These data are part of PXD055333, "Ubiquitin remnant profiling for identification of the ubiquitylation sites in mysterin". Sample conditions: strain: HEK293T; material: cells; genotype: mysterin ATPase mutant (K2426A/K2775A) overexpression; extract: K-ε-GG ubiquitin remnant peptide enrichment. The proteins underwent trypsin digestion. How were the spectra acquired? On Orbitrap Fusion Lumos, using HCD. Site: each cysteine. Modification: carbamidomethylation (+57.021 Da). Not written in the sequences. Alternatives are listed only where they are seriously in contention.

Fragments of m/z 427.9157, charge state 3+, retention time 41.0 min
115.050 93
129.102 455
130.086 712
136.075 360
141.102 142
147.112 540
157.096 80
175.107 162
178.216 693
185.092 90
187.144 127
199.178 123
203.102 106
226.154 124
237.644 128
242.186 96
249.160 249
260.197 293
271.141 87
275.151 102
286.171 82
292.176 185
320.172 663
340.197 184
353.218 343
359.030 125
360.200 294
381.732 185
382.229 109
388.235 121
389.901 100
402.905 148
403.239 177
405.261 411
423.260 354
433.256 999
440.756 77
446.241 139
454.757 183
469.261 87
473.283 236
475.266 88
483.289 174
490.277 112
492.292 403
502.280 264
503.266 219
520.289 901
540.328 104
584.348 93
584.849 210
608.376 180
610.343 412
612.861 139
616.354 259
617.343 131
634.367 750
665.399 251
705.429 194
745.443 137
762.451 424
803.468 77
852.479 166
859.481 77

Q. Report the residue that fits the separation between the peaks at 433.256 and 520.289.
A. Difference 87.033, in line with serine (S) (residue mass 87.032).

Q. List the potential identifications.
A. RYLSPK(+114.04)YIK
Estimated probability: 99%

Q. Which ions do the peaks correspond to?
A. 147.112 [y(1)] | 260.197 [y(2)] | 423.260 [y(3)] | 665.399 [y(4)] | 762.451 [y(5)] | 381.732 [y(5)²⁺] | 320.172 [b(2)] | 433.256 [b(3)] | 520.289 [b(4)] | 617.343 [b(5)] | 859.481 [b(6)] | 129.102 [y(1)-H2O] | 130.086 [y(1)-NH3] | 242.186 [y(2)-H2O] | 502.280 [b(4)-H2O] | 503.266 [b(4)-NH3] | 292.176 [a(2)] | 405.261 [a(3)] | 492.292 [a(4)] | 157.096 [int. SP-CO] | 185.092 [int. SP] | 340.197 [int. PK(+114.04)] | 136.075 [imm(Y)]

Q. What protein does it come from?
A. Eukaryotic initiation factor 4A-I (EIF4A1, P60842), residues 169 to 177.

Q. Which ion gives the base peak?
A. The peak at m/z 433.256 comes from b(3), that is, the first 3 residues (RYL), charge 1+.

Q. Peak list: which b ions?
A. b2, b3, b4, b5 and b6.

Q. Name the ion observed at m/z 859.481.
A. The signal at m/z 859.481 is annotated b(6): the first 6 residues (RYLSPK), charge 1+.